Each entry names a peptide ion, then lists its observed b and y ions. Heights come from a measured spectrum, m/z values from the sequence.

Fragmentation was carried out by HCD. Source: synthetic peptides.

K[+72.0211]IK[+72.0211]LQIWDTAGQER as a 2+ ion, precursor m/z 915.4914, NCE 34
175.119[43] <y1>
304.162[9] <y2>
314.207[70] <b2>
432.220[3] <y3>
489.242[25] <y4>
514.324[94] <b3>
560.279[12] <y5>
627.408[16] <b4>
661.326[71] <y6>
755.466[12] <b5>
776.353[46] <y7>
962.433[100] <y8>
1075.517[85] <y9>
1203.575[82] <y10>
1316.659[88] <y11>
1516.775[62] <y12>
1629.859[6] <y13>

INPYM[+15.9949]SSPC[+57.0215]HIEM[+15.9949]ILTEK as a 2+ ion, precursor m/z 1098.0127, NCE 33
147.113[35] <y1>
228.134[85] <b2>
276.155[33] <y2>
325.187[18] <b3>
377.203[100] <y3>
488.250[9] <b4>
490.287[57] <y4>
603.371[17] <y5>
635.286[6] <b5>
750.407[11] <y6>
809.350[8] <b7>
879.449[24] <y7>
992.533[13] <y8>
1129.592[15] <y9>

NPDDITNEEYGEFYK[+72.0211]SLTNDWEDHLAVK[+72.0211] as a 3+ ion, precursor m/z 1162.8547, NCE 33
110.071[4] <y1++>
212.103[35] <b2>
327.130[14] <b3>
442.157[100] <b4>
555.241[28] <b5>
656.289[22] <b6>
770.332[11] <b7>
883.452[25] <y7>
899.374[12] <b8>
1028.417[16] <b9>
1069.531[42] <y8>
1184.558[25] <y9>
1298.601[41] <y10>
1377.544[15] <b12>
1399.649[71] <y11>
1512.733[20] <y12>
1599.765[69] <y13>

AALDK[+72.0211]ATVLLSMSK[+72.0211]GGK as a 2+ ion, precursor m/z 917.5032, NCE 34
143.081[12] <b2>
147.113[11] <y1>
204.134[6] <y2>
256.166[11] <b3>
261.156[25] <y3>
371.193[21] <b4>
461.272[32] <y4>
548.304[43] <y5>
571.309[18] <b5>
642.346[17] <b6>
679.344[26] <y6>
743.393[5] <b7>
766.376[82] <y7>
879.460[62] <y8>
992.544[100] <y9>
1091.613[41] <y10>
1192.661[70] <y11>
1263.698[70] <y12>
1463.814[8] <y13>
1578.841[8] <y14>

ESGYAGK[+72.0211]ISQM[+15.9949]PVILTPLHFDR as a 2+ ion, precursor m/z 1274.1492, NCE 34
175.119[100] <y1>
574.273[28] <y4>
765.341[24] <b7>
784.410[78] <y6>
885.458[46] <y7>
998.542[46] <y8>
1111.626[23] <y9>
1307.747[92] <y11>

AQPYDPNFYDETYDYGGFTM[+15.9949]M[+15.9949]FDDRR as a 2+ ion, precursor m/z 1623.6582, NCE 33
175.119[70] <y1>
200.103[16] <b2>
331.220[100] <y2>
446.247[43] <y3>
1336.539[22] <y21++>

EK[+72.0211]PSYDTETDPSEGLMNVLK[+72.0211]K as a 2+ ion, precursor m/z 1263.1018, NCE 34
147.113[4] <y1>
330.166[21] <b2>
347.229[32] <y2>
460.313[20] <y3>
673.424[14] <y5>
776.320[9] <b13++>
804.465[10] <y6>
974.570[15] <y8>
1103.613[5] <y9>
1287.698[100] <y11>
1402.725[8] <y12>
1503.772[13] <y13>
1632.815[7] <y14>
1733.863[9] <y15>

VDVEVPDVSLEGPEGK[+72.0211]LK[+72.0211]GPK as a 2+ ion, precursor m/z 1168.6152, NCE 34
147.113[7] <y1>
215.103[61] <b2>
244.166[10] <y2>
301.187[34] <y3>
314.171[71] <b3>
443.214[100] <b4>
501.303[40] <y4>
542.282[11] <b5>
614.387[31] <y5>
754.362[5] <b7>
814.503[9] <y6>
871.525[33] <y7>
1097.620[31] <y9>
1154.642[74] <y10>
1182.589[7] <b11>
1283.684[33] <y11>
1396.768[12] <y12>
1483.800[35] <y13>
1582.869[12] <y14>
1794.948[38] <y16>

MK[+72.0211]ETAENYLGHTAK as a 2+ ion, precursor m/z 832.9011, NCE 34
147.113[34] <y1>
319.198[31] <y3>
332.164[100] <b2>
456.257[41] <y4>
461.206[77] <b3>
513.278[62] <y5>
626.362[33] <y6>
789.425[29] <y7>
903.468[23] <y8>
1032.511[43] <y9>
1103.548[45] <y10>
1204.596[68] <y11>
1333.638[96] <y12>

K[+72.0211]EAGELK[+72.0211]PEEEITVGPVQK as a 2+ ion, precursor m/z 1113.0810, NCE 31
147.113[28] <y1>
275.171[9] <y2>
330.166[38] <b2>
401.203[37] <b3>
458.225[13] <b4>
471.293[15] <y4>
528.314[65] <y5>
587.267[30] <b5>
627.382[13] <y6>
700.351[33] <b6>
728.430[23] <y7>
763.409[4] <y13++>
841.514[2] <y8>
884.472[1] <y15++>
900.467[24] <b7>
912.983[2] <y16++>
926.465[1] <b16++>
948.502[4] <y17++>
970.557[1] <y9>
975.999[2] <b17++>
997.520[2] <b8>
1013.023[5] <y18++>
1099.599[7] <y10>
1126.563[4] <b9>
1325.695[100] <y12>
1497.732[1] <b12>
1525.811[33] <y13>
1638.895[7] <y14>
1697.848[1] <b14>
1824.959[9] <y16>
1895.996[1] <y17>

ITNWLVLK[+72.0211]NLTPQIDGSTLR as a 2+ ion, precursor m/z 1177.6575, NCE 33
175.119[25] <y1>
329.182[16] <b3>
515.261[25] <b4>
533.304[56] <y5>
628.345[12] <b5>
648.331[13] <y6>
727.414[18] <b6>
986.527[100] <y9>
1087.574[39] <y10>
1200.658[19] <y11>
1314.701[44] <y12>
1514.817[42] <y13>
1627.901[38] <y14>

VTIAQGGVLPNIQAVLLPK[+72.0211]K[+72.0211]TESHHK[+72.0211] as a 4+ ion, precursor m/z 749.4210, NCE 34
110.071[5] <y1++>
201.123[11] <b2>
314.207[5] <b3>
356.193[2] <y2>
385.245[7] <b4>
513.303[3] <b5>
570.325[4] <b6>
605.807[3] <y8++>
627.346[8] <b7>
654.333[61] <y9++>
709.326[3] <y5>
710.875[16] <y10++>
719.395[9] <y17+++>
726.414[14] <b8>
757.090[1] <y18+++>
767.417[10] <y11++>
810.374[12] <y6>
816.951[6] <y12++>
839.499[12] <b9>
852.470[11] <y13++>
916.499[5] <y14++>
973.041[3] <y15++>
1010.490[10] <y7>
1030.063[1] <y16++>
1050.594[6] <b11>
1078.589[7] <y17++>
1210.606[6] <y8>
1307.659[100] <y9>
1420.743[17] <y10>
1533.827[9] <y11>
1632.896[4] <y12>
1703.933[2] <y13>
1831.991[1] <y14>

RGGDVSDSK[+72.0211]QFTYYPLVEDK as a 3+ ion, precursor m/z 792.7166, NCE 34
147.113[17] <y1>
262.140[13] <y2>
386.178[15] <b4>
391.182[15] <y3>
485.247[10] <b5>
490.251[20] <y4>
572.279[9] <b6>
603.335[5] <y5>
625.294[8] <b11++>
675.818[4] <b12++>
687.306[53] <b7>
700.388[100] <y6>
774.338[36] <b8>
863.451[39] <y7>
946.452[17] <y15++>
974.454[37] <b9>
1026.514[24] <y8>
1102.512[47] <b10>
1127.562[21] <y9>
1274.630[14] <y10>

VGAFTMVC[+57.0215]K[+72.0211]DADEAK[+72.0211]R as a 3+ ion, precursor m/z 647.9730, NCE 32
157.097[91] <b2>
175.119[53] <y1>
223.640[1] <y3++>
228.134[59] <b3>
345.674[1] <y5++>
375.203[17] <b4>
375.235[37] <y2>
446.272[50] <y3>
476.250[10] <b5>
533.757[8] <b9++>
538.765[10] <y8++>
607.291[20] <b6>
690.342[93] <y5>
706.359[17] <b7>
761.379[83] <y6>
876.406[100] <y7>
921.922[1] <y15++>
1066.506[2] <b9>
1076.522[33] <y8>
1367.597[3] <b12>